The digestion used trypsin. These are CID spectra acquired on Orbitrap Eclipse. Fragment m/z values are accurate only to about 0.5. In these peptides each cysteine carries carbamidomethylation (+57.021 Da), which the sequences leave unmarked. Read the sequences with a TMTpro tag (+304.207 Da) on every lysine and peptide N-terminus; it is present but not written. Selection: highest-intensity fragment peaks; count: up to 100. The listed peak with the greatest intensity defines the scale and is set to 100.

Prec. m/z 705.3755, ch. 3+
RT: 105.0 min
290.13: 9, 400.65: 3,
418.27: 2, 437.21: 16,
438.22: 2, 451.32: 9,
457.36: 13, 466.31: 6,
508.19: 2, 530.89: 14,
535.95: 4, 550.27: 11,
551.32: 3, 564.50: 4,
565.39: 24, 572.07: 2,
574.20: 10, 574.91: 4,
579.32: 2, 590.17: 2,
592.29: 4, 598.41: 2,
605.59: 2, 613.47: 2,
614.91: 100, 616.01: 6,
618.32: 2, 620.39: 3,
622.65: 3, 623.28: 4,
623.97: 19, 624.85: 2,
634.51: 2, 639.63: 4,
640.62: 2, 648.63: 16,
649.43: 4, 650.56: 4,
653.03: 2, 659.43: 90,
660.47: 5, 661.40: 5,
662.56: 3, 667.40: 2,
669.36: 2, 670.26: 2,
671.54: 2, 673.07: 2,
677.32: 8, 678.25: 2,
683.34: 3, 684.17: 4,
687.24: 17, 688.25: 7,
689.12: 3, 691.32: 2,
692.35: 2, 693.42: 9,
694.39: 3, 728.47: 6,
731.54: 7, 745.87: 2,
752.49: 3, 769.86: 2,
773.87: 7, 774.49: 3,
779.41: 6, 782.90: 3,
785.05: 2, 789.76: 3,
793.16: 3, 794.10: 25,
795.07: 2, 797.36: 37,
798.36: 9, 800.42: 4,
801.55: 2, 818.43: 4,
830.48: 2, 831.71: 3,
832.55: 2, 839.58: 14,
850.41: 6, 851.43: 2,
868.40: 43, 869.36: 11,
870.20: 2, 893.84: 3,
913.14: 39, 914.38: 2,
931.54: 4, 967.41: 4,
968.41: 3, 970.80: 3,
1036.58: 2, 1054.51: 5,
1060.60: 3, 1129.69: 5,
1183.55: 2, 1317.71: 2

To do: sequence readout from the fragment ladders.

The neutral mass is 2113.105 Da for the 3+ precursor at m/z 705.3755.

y series, read from the C-terminus, starting from water plus a proton (19.018):
y2 290.13: +271.11 = a gap that could be D + R
y3 437.21: +147.08 = F
y4 550.27: +113.06 = L/I
y6 797.36: +247.09 = a gap that could be C(+57.02) + S
y7 868.40: +71.04 = A
y8 967.41: +99.01 = V
y9 1054.51: +87.10 = S
y10 1183.55: +129.04 = E
Last y -> MH+ (whole peptide): 930.56 = unidentified residues

b fragments, read from the N-terminus, starting with one proton (1.007):
b1 418.27: +417.26 = L/I with the terminal +304.21
b3 618.32: +200.05 = a gap that could be A + E, or L/I + S, or T + V
b4 731.54: +113.22 = L/I
b5 818.43: +86.89 = S
b6 931.54: +113.11 = L/I
b7 1060.60: +129.06 = E
b 1317.71: +257.11 = a gap that could be A + W, or C(+57.02) + P, or E + Q, or R + T

From these steps alone: L[200.05 Da]LSLESVA[247.09 Da]LF[271.11 Da]. Leu and Ile weigh the same, so both are written L.

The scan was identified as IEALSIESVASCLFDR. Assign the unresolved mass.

- EA: calculated 200.080, observed 200.05
- SC[+57.0215]: calculated 247.063, observed 247.09
- DR: calculated 271.128, observed 271.11
The whole peptide comes to 2113.105 Da, against 2113.105 measured.

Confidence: confident, 99%
Fragment ions: y2+ = 290.13, b1+ = 418.27, y3+ = 437.21, y3+ isotope = 438.22, b7++ = 530.89, y4+ = 550.27, y4+ isotope = 551.32, b8-H2O++ = 565.39, b8++ = 574.20, y10++ = 592.29, b9-H2O++ = 614.91, b3+ = 618.32, b9++ = 623.97, y11++ = 648.63, b10++ = 659.43, b4+ = 731.54, b12++ = 782.90, y6+ = 797.36, y6+ isotope = 798.36, b5+ = 818.43, b13++ = 839.58, y7-H2O+ = 850.41, y7+ = 868.40, y7+ isotope = 869.36, b14++ = 913.14, b6+ = 931.54, y8+ = 967.41, y9+ = 1054.51, b7+ = 1060.60, b8-H2O+ = 1129.69, y10+ = 1183.55, b10+ = 1317.71